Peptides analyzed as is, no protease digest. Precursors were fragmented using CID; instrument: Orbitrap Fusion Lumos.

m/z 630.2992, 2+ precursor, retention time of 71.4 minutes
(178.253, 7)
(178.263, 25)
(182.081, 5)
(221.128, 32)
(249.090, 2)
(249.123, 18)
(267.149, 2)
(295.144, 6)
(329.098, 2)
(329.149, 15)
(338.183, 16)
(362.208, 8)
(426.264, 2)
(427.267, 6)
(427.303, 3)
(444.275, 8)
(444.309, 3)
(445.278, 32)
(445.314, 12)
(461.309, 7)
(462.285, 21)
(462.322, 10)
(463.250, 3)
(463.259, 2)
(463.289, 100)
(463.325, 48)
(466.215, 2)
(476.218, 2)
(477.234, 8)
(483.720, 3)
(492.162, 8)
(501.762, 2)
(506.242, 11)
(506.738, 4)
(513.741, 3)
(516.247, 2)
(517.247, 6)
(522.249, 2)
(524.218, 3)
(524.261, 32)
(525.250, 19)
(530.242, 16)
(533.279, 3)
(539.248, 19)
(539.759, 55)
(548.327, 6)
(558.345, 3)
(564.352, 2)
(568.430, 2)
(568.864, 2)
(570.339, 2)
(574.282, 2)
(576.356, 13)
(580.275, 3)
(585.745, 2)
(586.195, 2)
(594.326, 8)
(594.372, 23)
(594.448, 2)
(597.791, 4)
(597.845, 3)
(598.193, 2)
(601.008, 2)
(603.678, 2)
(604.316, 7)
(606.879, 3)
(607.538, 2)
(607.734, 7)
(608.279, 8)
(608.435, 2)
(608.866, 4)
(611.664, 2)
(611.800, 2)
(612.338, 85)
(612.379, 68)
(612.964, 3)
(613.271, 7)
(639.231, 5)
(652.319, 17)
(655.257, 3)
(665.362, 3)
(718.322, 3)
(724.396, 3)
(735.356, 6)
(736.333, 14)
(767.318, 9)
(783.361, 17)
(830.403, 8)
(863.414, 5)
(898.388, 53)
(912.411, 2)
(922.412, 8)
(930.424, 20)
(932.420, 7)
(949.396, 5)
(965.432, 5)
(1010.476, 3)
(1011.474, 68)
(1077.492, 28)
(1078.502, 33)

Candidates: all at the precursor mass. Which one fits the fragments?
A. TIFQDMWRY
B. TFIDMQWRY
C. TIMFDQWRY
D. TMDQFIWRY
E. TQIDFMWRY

(B)

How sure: firm, 99%
Fragment assignments:
y1: 182.081
a2: 221.128
b2: 249.123
y2: 338.183
b3: 362.208
b4: 477.234
y7^2: 506.242
y3: 524.261
b8^2: 539.759
b5: 608.279
y4: 652.319
b6-18: 718.322
b6: 736.333
y5: 783.361
y6: 898.388
b7: 922.412
y7: 1011.474
Likely interfering peptide: M(ox)TFQMKFFY, charge 2, m/z 629.79; its peaks: b2 249.090, y2 329.149, y3 476.218, b4 524.218, y4 604.316, b5 655.257, y5 735.356, y6 863.414, b7 930.424, y7 1010.476, b8 1077.492